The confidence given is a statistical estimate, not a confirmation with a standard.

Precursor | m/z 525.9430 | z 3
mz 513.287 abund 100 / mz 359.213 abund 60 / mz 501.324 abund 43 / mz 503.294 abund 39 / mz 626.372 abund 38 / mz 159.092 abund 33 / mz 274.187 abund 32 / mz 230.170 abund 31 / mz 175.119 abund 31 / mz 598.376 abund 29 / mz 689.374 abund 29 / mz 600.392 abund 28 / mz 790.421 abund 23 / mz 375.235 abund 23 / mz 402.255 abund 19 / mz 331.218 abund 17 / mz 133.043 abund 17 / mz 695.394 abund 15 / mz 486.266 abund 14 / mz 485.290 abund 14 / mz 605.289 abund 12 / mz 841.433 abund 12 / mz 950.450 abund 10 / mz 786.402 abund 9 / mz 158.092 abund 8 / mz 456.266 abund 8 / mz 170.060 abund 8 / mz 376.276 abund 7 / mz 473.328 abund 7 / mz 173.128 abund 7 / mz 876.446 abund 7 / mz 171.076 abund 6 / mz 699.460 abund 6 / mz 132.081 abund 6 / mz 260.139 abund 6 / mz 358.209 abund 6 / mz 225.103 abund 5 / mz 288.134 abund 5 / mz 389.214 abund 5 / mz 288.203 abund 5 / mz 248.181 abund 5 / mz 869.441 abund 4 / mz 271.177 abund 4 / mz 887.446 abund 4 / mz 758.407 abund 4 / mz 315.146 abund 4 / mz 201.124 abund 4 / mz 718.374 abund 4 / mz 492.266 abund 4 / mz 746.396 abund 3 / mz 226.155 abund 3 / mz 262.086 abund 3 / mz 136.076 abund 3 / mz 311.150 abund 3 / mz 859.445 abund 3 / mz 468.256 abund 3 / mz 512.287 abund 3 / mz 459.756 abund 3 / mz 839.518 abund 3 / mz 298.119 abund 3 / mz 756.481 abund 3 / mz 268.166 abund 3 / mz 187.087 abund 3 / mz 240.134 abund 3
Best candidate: (+229.16)-EPGLC(+57.02)TWQSLR - 99%
PTMs: a TMT 6/10/11-plex tag on the N-terminus and carbamidomethylation on C5
Chemical formula: C66[13C]4H111N18[15N]O20S
Precursor mass error: -0.4 ppm
Intensity explained: 69%
From protein: Metalloproteinase inhibitor 1 (TIMP1, P01033)
Location: 193-203
Residues the ladder does not order: none
Matched peaks:
  513.287 b3
  359.213 b1
  503.294 y4
  626.372 b4
  159.092 imm. W
  230.170 cleaved tag
  175.119 y1
  598.376 a4
  689.374 y5
  790.421 y6
  375.235 y3
  331.218 a1
  133.043 imm. C(cam)
  486.266 y4-NH3
  485.290 a3
  950.450 y7
  786.402 b5
  158.092 y1-NH3
  456.266 b2
  173.128 internal SL-CO
  260.139 internal TW-CO
  358.209 y3-NH3
  288.134 internal TW
  288.203 y2
  869.441 b6-H2O
  271.177 y2-NH3
  887.446 b6
  758.407 a5
  315.146 internal WQ
  201.124 internal SL
  262.086 internal C(+57.02)T
  268.166 internal PGL

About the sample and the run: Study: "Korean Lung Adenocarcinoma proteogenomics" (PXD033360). Biological source: Homo sapiens. Sample conditions: material: lung tissue; clinical group: never-smoker lung adenocarcinoma without EGFR or ALK alteration; extract: tryptic peptides, high-pH reversed-phase fraction, global proteome; fraction: 15. The peptides result from digestion with trypsin. The mass spectrometer used was Q Exactive, with HCD as the fragmentation method.